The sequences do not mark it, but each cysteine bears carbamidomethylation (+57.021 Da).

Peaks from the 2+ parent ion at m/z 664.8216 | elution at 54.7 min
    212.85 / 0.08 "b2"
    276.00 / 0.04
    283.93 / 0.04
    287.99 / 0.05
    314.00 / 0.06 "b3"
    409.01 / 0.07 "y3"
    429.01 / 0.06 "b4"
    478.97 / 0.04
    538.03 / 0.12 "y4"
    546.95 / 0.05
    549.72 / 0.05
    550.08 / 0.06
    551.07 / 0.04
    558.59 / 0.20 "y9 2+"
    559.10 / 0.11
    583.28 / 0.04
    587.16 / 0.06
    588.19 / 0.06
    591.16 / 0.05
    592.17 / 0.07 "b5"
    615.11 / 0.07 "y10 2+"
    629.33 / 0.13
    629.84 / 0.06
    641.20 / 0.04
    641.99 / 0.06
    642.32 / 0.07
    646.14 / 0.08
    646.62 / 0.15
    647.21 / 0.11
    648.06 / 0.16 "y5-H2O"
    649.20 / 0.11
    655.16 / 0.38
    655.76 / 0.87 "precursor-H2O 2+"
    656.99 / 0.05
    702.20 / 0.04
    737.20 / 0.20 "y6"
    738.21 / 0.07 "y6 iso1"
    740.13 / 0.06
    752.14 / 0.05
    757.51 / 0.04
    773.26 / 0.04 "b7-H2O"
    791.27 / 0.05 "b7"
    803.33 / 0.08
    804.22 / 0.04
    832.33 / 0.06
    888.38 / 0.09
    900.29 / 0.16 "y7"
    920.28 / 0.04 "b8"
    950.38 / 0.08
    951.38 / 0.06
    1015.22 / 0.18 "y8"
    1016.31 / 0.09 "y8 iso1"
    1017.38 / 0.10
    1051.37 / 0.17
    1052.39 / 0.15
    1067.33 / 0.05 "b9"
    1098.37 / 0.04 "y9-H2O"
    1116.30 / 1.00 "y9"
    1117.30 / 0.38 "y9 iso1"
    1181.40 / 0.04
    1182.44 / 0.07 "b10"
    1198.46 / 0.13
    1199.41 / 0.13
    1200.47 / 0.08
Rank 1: VITDYAQEFDK, firm, 99%
Mods: none | Calculated monoisotopic mass: 1327.6296 Da | Mass error: -0.7 ppm | Bonds covered: 9 of 10 | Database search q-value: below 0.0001 | Stretches of unproven order: A6-Q7

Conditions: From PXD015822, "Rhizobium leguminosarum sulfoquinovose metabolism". Sample: Rhizobium cf. leguminosarum. Experimental condition: material: whole cell lysate; treatment: sulfoquinovose. Cleavage enzyme: trypsin. Instrument used: LTQ Orbitrap Elite. Fragmentation used: CID. Fragment m/z values are accurate only to about 0.5.